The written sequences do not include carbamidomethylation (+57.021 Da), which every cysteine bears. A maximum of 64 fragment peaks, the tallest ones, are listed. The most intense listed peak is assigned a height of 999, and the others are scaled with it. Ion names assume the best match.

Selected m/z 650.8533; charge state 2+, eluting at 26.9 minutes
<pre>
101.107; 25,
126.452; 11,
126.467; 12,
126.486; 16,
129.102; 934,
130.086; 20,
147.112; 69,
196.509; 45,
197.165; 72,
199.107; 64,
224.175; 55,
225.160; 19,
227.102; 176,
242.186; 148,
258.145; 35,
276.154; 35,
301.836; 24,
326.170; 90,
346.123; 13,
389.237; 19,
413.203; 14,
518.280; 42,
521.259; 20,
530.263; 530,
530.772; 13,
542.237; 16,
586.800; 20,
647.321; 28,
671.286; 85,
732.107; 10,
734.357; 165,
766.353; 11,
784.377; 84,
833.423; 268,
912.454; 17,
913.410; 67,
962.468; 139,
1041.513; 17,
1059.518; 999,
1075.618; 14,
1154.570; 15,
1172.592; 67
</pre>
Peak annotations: {"147.112": "y1 +K", "276.154": "y2 +E", "389.237": "y3 +I", "518.280": "y4 +E", "647.321": "y5 +E", "734.357": "y6 +S", "833.423": "y7 +V", "962.468": "y8 +E", "1059.518": "y9 +P", "530.263": "y9++", "1172.592": "y10 +L", "586.800": "y10++", "242.186": "b2 +KL", "912.454": "b8", "129.102": "y1-H2O", "130.086": "y1-NH3", "258.145": "y2-H2O", "1041.513": "y9-H2O", "521.259": "y9-H2O++", "224.175": "b2-H2O", "225.160": "b2-NH3", "101.107": "a1", "199.107": "int. PE-CO", "227.102": "int. PE", "326.170": "int. PEV", "346.123": "int. SEE", "413.203": "int. PEVS", "671.286": "int. PEVSEE"}
Top candidate: KLPEVSEEIEK
Estimated probability: 0.99
PTMs: none; Elemental formula: C57H97N13O21; Theoretical neutral mass: 1299.6922 Da; Explained intensity: 91%; Bonds covered: 10 of 10; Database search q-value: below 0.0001; Protein match: uS12 prolyl 3,4-dihydroxylase (SMACR_00456, A0A8S8ZSL8); Location: 388-398; Measured neutral mass: 1299.692 Da

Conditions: Sample species: Sordaria macrospora. Experimental condition: strain: R19027 (wild type); genotype: wild type; genome: PRJNA391581; material: mycelium; time: 7 days; medium: BMM liquid medium; method: trypsin digestion, pH 8. Proteins were cut into peptides with trypsin.